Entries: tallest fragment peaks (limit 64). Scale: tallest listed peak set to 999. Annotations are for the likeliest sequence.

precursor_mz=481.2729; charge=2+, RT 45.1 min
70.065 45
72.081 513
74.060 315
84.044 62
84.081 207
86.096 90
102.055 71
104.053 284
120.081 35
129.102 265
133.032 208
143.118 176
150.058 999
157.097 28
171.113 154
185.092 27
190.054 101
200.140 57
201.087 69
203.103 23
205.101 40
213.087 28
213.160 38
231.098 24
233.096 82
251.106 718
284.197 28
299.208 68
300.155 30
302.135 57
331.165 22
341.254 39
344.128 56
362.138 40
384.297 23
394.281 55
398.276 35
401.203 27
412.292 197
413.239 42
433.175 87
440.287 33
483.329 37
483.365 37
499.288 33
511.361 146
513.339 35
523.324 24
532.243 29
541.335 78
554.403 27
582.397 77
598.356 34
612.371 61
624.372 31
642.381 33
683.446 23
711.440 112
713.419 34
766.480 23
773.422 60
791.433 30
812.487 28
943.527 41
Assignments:
72.081,Imm-V
74.060,Imm-T
84.044,Imm-E-H2O
84.081,Imm-K-NH3
86.096,Imm-L/I
102.055,Imm-E
104.053,Imm-M
143.118,a2
150.058,y1
171.113,b2
200.140,AK internal
201.087,AE internal
203.103,ET-CO internal
213.087,ET-H2O internal
213.160,IV internal
231.098,ET internal
233.096,y2-H2O
251.106,y2
284.197,IVA internal
299.208,b3
300.155,VAE internal
302.135,AET internal
341.254,KIV internal
362.138,y3-H2O
384.297,a4
394.281,b4-H2O
401.203,VAET internal
412.292,b4
413.239,IVAE internal
433.175,y4-H2O
483.365,a5
511.361,b5
532.243,y5-H2O
554.403,a6
582.397,b6
683.446,a7
711.440,b7
773.422,y7-H2O
791.433,y7
812.487,b8
Best match: VAKIVAETM
Posterior probability: 99%
Modifications: none; Chemical formula: C42H76N10O13S; Precursor error: -0.2 ppm; Share of listed intensity explained: 79%; Backbone bonds with an ion: 7 of 8; Protein: MKI67 FHA domain-interacting nucleolar phosphoprotein (NIFK, Q9BYG3); Position in protein: 98-106; Organism: Homo sapiens; Measured neutral mass: 960.531 Da

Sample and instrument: Organisms in this study: Homo sapiens and Human immunodeficiency virus 1. HLA class I-peptide complexes immunoprecipitated with W6/32 from infected cells, acid-eluted, RP-HPLC pre-fractionated into odd/even pools; nanoLC C18 60 min gradient, Q Exactive HF-X DDA, HCD. Experimental condition: strain: CD4.221-C*12:02; material: B lymphoblastoid cells; treatment: HIV-1 NL4-3 PolV472A infection; genotype: virus Pol V472A mutant; time: 3 days post infection; extract: HLA class I peptides (W6/32 immunoprecipitation); fraction: even fraction pool. Was there a digestion step? No, the peptides were measured without protease treatment.